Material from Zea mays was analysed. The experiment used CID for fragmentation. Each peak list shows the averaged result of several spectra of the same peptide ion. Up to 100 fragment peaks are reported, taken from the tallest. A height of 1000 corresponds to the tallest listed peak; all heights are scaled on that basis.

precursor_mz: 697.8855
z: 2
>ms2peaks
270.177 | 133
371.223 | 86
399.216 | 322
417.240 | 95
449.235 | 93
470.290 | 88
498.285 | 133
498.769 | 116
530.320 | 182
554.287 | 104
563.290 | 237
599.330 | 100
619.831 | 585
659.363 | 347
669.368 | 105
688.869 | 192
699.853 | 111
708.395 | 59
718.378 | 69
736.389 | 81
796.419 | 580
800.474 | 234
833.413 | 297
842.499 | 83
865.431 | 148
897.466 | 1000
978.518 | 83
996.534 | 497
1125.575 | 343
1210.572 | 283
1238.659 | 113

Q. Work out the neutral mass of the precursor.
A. 1393.756 Da, from (m/z − 1.00728) × 2.

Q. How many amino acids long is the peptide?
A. The peptide has 12 residues.

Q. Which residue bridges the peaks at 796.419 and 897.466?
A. The peaks are 101.047 apart, matching threonine (T) with residue mass 101.048.

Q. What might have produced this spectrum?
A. GVLEVTHELLER - 0.99

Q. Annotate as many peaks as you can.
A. [(270.177, "b3"), (371.223, "a4"), (399.216, "b4"), (417.240, "y3"), (449.235, "y7 2+"), (470.290, "a5"), (498.285, "b5"), (498.769, "y8 2+"), (530.320, "y4"), (554.287, "y9-H2O 2+"), (563.290, "y9 2+"), (599.330, "b6"), (619.831, "y10 2+"), (659.363, "y5"), (669.368, "y11 2+"), (688.869, "parent-H2O 2+"), (708.395, "a7"), (718.378, "b7-H2O"), (736.389, "b7"), (796.419, "y6"), (865.431, "b8"), (897.466, "y7"), (978.518, "b9"), (996.534, "y8"), (1125.575, "y9"), (1238.659, "y10")]

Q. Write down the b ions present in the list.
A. b3, b4, b5, b6, b7, b8 and b9.

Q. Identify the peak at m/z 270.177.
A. The signal at m/z 270.177 corresponds to b3, namely the first 3 residues (GVL), charge 1+.

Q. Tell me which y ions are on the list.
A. y3, y4, y5, y6, y7, y8, y9, y10 and y11.

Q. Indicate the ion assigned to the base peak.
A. The annotation at m/z 897.466 is y7, which stands for the last 7 residues (THELLER), charge 1+.